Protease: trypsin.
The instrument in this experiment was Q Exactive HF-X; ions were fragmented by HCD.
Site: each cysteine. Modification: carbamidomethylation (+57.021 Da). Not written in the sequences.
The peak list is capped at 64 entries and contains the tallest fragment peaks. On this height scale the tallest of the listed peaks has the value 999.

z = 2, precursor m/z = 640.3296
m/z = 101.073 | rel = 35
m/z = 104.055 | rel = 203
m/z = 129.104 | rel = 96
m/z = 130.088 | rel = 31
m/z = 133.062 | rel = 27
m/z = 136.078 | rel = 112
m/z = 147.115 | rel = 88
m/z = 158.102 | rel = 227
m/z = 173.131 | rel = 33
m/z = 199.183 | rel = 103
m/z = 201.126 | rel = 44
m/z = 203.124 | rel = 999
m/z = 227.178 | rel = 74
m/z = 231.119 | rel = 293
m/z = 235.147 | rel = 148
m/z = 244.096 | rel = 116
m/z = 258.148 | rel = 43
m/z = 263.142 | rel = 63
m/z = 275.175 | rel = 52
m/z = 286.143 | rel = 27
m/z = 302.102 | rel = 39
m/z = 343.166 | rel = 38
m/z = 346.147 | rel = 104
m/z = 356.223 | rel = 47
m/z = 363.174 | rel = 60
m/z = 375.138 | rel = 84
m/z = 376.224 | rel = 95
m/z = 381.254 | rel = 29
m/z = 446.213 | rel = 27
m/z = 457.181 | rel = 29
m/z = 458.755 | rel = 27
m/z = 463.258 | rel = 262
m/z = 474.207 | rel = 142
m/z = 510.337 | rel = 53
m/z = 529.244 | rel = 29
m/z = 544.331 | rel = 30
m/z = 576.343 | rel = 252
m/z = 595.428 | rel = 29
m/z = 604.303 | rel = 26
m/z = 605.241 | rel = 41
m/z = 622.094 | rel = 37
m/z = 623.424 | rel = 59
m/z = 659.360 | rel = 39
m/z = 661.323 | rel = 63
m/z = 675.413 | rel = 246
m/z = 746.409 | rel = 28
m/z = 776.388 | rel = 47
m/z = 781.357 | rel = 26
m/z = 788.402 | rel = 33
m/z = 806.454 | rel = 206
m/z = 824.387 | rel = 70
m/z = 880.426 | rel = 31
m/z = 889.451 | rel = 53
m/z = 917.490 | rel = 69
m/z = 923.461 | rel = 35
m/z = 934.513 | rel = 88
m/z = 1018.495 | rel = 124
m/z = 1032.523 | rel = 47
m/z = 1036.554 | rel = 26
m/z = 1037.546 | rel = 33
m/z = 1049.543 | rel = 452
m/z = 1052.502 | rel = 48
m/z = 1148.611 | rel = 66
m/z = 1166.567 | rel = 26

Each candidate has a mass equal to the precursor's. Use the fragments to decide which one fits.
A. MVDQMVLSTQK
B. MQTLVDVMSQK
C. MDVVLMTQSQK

A; MVDQMVLSTQK. In terms of matched b and y ions, the counts are 13 for A, 3 for B and 5 for C.

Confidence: 99%
Fragment matches: 101.073 -> immonium Q; 104.055 -> immonium M; 129.104 -> y1-H2O; 130.088 -> y1-NH3; 147.115 -> y1; 173.131 -> LS-CO internal; 201.126 -> LS internal; 203.124 -> a2; 231.119 -> b2; 244.096 -> DQ internal; 258.148 -> y2-NH3; 275.175 -> y2; 343.166 -> VDQ internal; 346.147 -> b3; 375.138 -> DQM internal; 376.224 -> y3; 446.213 -> a4; 457.181 -> b4-NH3; 458.755 -> y8-H2O++; 463.258 -> y4; 474.207 -> b4; 576.343 -> y5; 675.413 -> y6; 806.454 -> y7; 917.490 -> y8-NH3; 934.513 -> y8; 1032.523 -> y9-NH3; 1049.543 -> y9; 1148.611 -> y10
Likely co-fragmented peptide: IIEVYGPESSGK, 2+, precursor 639.85. Ions: 227.178 -> b2; 356.223 -> b3; 604.303 -> y6; 661.323 -> y7; 824.387 -> y8; 923.461 -> y9; 1052.502 -> y10